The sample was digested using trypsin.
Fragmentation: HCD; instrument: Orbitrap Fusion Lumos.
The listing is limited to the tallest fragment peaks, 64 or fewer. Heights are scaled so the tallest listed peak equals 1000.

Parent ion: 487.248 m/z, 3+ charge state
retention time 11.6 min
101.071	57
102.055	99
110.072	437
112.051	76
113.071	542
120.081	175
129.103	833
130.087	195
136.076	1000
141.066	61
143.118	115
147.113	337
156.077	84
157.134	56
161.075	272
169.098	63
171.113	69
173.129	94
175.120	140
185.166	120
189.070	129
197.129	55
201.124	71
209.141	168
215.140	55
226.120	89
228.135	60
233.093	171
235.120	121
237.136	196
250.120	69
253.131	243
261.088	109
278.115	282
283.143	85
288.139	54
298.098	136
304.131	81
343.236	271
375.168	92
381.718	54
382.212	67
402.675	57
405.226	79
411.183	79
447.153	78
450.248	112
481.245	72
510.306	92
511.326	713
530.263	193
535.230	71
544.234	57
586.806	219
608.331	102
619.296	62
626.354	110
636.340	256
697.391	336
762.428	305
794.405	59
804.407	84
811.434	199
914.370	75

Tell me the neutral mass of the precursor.
A neutral mass of 1458.722 Da follows from (m/z − 1.00728) × 3.

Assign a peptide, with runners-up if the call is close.
GMVIC(cam)HPGQVKPH
Confidence: 99%

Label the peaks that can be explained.
101.071 imm Q, 110.072 imm H, 156.077 y1, 161.075 a2, 189.070 b2, 235.120 y2-H2O, 253.131 y2, 283.143 int PGQ, 288.139 b3, 381.718 y7²⁺, 382.212 int PGQV, 411.183 int IC(cam)H, 450.248 y8²⁺, 481.245 precursor-H2O³⁺, 510.306 int PGQVK, 530.263 y9²⁺, 586.806 y10²⁺, 636.340 y11²⁺, 762.428 y7

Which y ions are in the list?
y1, y2, y7, y8, y9, y10 and y11.

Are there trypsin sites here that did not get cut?
Count: 0.

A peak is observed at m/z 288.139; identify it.
mz=288.139; ion=b3; description=the first 3 residues (GMV), charge 1+